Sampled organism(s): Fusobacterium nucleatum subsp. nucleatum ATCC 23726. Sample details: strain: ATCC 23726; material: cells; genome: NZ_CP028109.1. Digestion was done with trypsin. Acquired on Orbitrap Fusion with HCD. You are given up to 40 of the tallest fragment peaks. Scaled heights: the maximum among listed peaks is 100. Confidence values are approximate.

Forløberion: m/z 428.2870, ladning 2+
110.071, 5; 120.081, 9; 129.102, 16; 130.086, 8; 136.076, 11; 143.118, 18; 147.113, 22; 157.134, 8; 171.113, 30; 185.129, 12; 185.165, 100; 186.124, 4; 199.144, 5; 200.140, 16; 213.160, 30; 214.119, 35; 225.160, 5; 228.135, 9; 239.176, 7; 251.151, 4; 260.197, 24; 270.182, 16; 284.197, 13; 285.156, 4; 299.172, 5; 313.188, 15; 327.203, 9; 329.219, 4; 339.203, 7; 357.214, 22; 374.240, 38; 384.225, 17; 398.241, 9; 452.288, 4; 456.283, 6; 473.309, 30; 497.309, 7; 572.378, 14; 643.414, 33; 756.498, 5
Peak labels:
y1-H2O	129.10
y1-NH3	130.09
AV-CO internal	143.12
y1	147.11
LA-CO internal	157.13
AV internal	171.11
LA internal	185.13
a2	185.17
VN-CO internal	186.12
VV internal	199.14
NL-CO internal	200.14
b2	213.16
VN internal	214.12
NL internal	228.14
y2	260.20
AVV internal	270.18
b3	284.20
VVN internal	313.19
VNL internal	327.20
y3-NH3	357.21
y3	374.24
AVVN internal	384.23
y4-NH3	456.28
y4	473.31
y5	572.38
y6	643.41
y7	756.50
Proposed sequence: VLAVVNLK
Est. probability: 99%
Other candidates: -
Molecular formula: C40H74N10O10; Monoisotopic mass: 854.5589 Da; Explained intensity: 87%; Neutral mass: 854.559 Da